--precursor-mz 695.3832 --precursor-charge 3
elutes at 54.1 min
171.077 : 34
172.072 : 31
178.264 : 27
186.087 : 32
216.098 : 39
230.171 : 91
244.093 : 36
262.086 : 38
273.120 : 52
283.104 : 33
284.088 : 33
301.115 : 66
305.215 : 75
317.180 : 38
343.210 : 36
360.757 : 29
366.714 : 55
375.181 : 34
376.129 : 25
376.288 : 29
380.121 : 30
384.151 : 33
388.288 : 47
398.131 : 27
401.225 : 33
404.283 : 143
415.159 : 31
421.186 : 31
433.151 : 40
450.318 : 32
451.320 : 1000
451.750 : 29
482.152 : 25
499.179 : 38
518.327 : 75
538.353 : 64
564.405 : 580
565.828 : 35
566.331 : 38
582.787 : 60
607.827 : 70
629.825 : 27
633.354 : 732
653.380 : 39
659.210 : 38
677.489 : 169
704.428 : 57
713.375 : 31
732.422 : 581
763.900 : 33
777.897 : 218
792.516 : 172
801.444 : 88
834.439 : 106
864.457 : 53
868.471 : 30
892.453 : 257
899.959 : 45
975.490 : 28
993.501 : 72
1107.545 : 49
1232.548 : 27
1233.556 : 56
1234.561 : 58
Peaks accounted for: internal NG 172.072, internal GQ 186.087, internal TN 216.098, internal QD 244.093, internal C(cam)T 262.086, internal TNG 273.120, internal GQD 301.115, whole tag 305.215, internal C(cam)TN 376.129, a1+ 376.288, b1+ 404.283, internal NGQD 415.159, internal C(cam)TNG 433.151, y1+ 451.320, b2+ 518.327, y2+ 564.405, b3+ 633.354, y3+ 677.489, a4+ 704.428, b4+ 732.422, y4+ 792.516, a5+ 864.457, b5+ 892.453, b6-H2O+ 975.490, b6+ 993.501, b7+ 1107.545
What it could be:
- (tmtpro)-VNDVC(cam)TNGQDLIK(tmtpro) (prob. 99%)
Elemental formula: C76[13C]14H152N20[15N]4O29S
Mass error: +2.3 ppm
Intensity explained: 71%
Bonds covered: 11 of 12
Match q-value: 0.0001
Protein match: Spectrin alpha chain, non-erythrocytic 1 (Sptan1, P16546)
Residues whose order the peaks leave open: G8-Q9

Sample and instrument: The sample was taken from Mus musculus. Sample conditions: material: heart. The proteins had been digested by trypsin. The fragmentation method was HCD, and the measurements were made on Orbitrap Fusion Lumos.